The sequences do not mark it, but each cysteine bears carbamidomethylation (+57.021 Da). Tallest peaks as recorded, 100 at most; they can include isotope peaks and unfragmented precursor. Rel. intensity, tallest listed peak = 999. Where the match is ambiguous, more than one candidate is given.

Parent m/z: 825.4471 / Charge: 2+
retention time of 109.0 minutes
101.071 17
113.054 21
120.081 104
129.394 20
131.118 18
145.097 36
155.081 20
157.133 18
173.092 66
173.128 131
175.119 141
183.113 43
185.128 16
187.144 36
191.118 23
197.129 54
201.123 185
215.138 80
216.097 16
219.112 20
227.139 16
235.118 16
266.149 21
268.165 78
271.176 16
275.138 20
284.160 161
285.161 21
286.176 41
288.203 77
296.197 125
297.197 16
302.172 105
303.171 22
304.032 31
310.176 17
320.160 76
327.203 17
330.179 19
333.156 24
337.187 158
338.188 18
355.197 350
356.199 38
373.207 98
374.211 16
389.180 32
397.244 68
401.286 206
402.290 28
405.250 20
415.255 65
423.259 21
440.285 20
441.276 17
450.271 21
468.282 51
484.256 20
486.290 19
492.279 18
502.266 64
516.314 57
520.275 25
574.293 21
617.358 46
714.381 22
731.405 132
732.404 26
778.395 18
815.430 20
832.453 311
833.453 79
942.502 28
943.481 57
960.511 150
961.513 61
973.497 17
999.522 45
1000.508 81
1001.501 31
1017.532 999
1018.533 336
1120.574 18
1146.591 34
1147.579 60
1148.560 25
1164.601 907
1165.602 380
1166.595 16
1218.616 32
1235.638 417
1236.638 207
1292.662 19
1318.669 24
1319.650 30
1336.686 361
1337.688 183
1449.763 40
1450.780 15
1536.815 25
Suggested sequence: ISITAFGQTNTDILR 99%
Modified residues: none
Monoisotopic mass: 1648.8784 Da
Precursor mass error: +0.7 ppm
Explained intensity: 86%
Backbone bonds with an ion: 14 of 14
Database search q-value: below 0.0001
Protein: Uncharacterized protein (HCBAA847_0129, A0AAI8MKN4)
Location: 73-87
Species: Helicobacter cinaedi
Observed mass: 1648.880 Da
Residues whose order the peaks leave open: none
Peak assignments: 101.071 immonium Q, 120.081 immonium F, 145.097 internal TA-CO, 155.081 internal TA-H2O, 173.092 internal TA, 173.128 a(2), 175.119 y(1), 183.113 b(2)-H2O, 187.144 internal IT-CO, 191.118 internal AF-CO, 197.129 internal IT-H2O, 201.123 b(2), 215.138 internal IT, 216.097 internal TN, 219.112 internal AF, 268.165 internal ITA-H2O, 271.176 y(2)-NH3, 284.160 internal SIT-H2O, 285.161 internal SIT-H2O+i, 286.176 internal ITA, 288.203 y(2), 296.197 b(3)-H2O, 297.197 b(3)-H2O+i, 302.172 internal SIT, 320.160 internal TAF, 333.156 internal FGQ, 373.207 internal SITA, 374.211 internal SITA+i, 397.244 b(4)-H2O, 401.286 y(3), 402.290 y(3)+i, 415.255 b(4), 468.282 b(5)-H2O, 486.290 b(5), 516.314 y(4), 574.293 y(10)-NH3^2, 617.358 y(5), 714.381 y(6)-NH3, 731.405 y(6), 732.404 y(6)+i, 815.430 y(7)-NH3, 832.453 y(7), 833.453 y(7)+i, 942.502 y(8)-H2O, 943.481 y(8)-NH3, 960.511 y(8), 961.513 y(8)+i, 999.522 y(9)-H2O, 1000.508 y(9)-NH3, 1017.532 y(9), 1018.533 y(9)+i, 1146.591 y(10)-H2O, 1147.579 y(10)-NH3, 1164.601 y(10), 1165.602 y(10)+i, 1218.616 y(11)-NH3, 1235.638 y(11), 1236.638 y(11)+i, 1318.669 y(12)-H2O, 1319.650 y(12)-NH3, 1336.686 y(12), 1337.688 y(12)+i, 1449.763 y(13), 1536.815 y(14)

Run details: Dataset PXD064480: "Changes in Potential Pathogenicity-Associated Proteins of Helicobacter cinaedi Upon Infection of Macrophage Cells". The sample was sourced from Helicobacter cinaedi CCUG 18818 = ATCC BAA-847. Sample details: strain: ATCC BAA-847. Protease for the digest: trypsin. Measured on Q Exactive HF.